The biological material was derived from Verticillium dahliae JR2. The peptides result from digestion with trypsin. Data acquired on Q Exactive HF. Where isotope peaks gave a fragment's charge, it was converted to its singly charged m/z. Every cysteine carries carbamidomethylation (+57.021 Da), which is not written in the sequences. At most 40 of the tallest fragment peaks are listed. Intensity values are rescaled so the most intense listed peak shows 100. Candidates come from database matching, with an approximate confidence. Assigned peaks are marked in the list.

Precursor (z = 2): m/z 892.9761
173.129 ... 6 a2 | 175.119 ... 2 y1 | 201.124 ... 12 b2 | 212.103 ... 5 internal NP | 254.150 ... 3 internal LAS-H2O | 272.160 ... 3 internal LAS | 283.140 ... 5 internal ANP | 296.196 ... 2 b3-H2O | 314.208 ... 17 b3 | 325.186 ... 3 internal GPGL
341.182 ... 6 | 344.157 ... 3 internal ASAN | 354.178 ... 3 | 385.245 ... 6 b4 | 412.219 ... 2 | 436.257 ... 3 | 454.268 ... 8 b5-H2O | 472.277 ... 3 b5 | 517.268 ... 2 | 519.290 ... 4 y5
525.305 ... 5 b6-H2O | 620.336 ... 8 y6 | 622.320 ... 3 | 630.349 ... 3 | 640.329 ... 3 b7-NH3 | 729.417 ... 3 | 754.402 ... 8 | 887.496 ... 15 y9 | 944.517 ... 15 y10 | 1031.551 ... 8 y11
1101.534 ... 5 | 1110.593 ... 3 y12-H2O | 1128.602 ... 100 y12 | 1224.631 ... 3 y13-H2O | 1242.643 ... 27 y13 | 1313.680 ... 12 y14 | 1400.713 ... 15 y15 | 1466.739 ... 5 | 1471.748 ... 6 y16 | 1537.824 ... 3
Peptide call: SLLASANPSGPGLTSSGIR (99%)
Modifications: none
Chemical formula: C75H129N23O27
Intensity explained: 87%
Cleavages seen: 12 of 18
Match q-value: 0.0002
Precursor neutral mass: 1783.938 Da
Order not fixed by the main ion series: S1-L2, P11-L13, S15-I18